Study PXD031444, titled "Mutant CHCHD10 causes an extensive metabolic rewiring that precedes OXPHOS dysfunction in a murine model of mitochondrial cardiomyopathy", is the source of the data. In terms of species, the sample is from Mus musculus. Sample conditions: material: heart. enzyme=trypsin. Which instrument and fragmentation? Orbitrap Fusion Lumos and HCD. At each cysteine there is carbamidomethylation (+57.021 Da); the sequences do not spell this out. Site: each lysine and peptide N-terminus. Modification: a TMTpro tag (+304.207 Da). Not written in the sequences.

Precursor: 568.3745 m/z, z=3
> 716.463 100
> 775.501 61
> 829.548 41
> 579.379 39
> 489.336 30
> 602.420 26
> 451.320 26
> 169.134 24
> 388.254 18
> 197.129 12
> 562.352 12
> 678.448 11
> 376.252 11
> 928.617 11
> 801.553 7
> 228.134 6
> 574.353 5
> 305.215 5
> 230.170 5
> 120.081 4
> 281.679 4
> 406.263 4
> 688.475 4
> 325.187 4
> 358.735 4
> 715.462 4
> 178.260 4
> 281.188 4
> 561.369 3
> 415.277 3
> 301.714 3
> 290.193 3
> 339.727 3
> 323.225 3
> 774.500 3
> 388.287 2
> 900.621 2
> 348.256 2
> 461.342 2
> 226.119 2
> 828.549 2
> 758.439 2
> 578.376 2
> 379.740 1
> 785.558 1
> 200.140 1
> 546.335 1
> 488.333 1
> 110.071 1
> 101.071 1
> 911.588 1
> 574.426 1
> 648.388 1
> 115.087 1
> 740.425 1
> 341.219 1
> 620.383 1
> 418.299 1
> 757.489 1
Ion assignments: 101.071 (immonium Q), 169.134 (int VP-CO), 197.129 (int VP), 200.140 (int LN-CO), 228.134 (int LN), 281.679 (y2-NH3²⁺), 290.193 (y2²⁺), 305.215 (tag ion), 325.187 (int PVQ), 339.727 (y3²⁺), 341.219 (int LLN), 348.256 (a1), 376.252 (b1), 379.740 (y4-NH3²⁺), 388.254 (y4²⁺), 451.320 (y1), 461.342 (a2), 489.336 (b2), 561.369 (y2-H2O), 562.352 (y2-NH3), 574.426 (a3), 579.379 (y2), 602.420 (b3), 678.448 (y3), 716.463 (b4), 757.489 (y4-H2O), 775.501 (y4), 801.553 (a5), 829.548 (b5), 900.621 (a6), 911.588 (b6-NH3), 928.617 (b6)
Candidate peptides:
* ALLNLVPVQK (secure)
PTMs: only the fixed ones; Matched intensity: 87%; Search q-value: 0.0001; From protein: Band 3 anion transport protein (Slc4a1, P04919); Position in protein: 344-353; Protein's organism: Mus musculus